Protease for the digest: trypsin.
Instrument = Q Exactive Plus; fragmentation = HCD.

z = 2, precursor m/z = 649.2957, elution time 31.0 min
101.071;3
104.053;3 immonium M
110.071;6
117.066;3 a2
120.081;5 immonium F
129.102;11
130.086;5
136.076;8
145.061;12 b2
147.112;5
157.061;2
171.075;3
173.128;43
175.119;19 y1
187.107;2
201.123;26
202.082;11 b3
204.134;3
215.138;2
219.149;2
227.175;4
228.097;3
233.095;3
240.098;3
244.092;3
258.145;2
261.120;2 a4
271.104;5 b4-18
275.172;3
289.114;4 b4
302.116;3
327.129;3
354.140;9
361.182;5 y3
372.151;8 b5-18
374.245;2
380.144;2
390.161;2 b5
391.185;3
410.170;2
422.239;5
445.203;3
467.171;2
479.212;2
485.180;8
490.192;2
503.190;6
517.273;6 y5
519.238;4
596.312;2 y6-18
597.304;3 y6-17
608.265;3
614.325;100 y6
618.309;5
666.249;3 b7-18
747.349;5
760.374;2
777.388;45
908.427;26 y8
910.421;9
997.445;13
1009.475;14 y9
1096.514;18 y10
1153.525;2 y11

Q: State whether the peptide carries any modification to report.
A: Yes. Modification list: oxidation on M6.

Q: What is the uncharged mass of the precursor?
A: The m/z less the proton mass (1.00728), all multiplied by 2, is 1296.577 Da.

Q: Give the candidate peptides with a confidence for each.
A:
1. SGGSTM(ox)FPGVADR: 0.85
2. SGGSTMFP(ox)GVADR: 0.15
Same sequence; the site is what is uncertain.

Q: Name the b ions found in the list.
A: b2, b3, b4 and b5.